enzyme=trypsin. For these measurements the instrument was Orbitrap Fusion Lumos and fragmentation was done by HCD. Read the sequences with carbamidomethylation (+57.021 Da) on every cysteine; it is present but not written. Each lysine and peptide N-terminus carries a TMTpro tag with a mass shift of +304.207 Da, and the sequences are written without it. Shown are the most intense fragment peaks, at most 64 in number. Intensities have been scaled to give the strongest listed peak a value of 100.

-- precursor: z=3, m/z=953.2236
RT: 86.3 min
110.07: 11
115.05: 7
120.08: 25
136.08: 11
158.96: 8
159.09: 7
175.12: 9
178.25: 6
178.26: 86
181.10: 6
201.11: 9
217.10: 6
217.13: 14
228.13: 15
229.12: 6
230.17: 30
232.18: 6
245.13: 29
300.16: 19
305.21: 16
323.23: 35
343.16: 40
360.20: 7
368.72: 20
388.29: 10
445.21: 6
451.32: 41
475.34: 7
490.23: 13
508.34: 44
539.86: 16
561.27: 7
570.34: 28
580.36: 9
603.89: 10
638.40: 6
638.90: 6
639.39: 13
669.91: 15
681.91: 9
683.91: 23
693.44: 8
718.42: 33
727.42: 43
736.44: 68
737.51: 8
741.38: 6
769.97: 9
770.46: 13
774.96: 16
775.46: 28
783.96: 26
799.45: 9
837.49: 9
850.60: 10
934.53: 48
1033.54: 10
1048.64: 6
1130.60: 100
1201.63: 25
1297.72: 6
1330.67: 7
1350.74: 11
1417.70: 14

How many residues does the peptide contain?
The peptide is 17 residues long.

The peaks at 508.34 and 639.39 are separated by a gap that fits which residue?
The gap comes to 131.05. The residue that fits is methionine (M), residue mass 131.04.

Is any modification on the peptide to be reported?
No, nothing to report.

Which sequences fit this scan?
  KLVEQCSLPFLPTPMGK, 99%

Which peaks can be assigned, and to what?
| m/z | ion |
|---|---|
| 736.44 | y4+ |
| 934.53 | y6+ |
| 508.34 | y2+ |
| 727.42 | b7++ |
| 451.32 | y1+ |
| 718.42 | b7-H2O++ |
| 245.13 | int(PF) |
| 775.46 | b8-NH3++ |
| 783.96 | b8++ |
| 120.08 | imm. F |
| 683.91 | b6++ |
| 368.72 | y4++ |
| 539.86 | b4++ |
| 305.21 | whole tag |
| 774.96 | b8-H2O++ |
| 217.13 | int(PF-CO) |
| 639.39 | y3+ |
| 603.89 | b5++ |
| 850.60 | b2+ |
| 837.49 | y5+ |
| 737.51 | b1+ |
| 475.34 | b3++ |
| 229.12 | int(VE) |

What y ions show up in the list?
y1, y2, y3, y4, y5 and y6.

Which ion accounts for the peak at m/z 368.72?
The peak at m/z 368.72 comes from y4++, that is, the last 4 residues (PMGK), charge 2+.

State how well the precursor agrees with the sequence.
From the calculated m/z, 953.2215, an error of +2.2 ppm follows.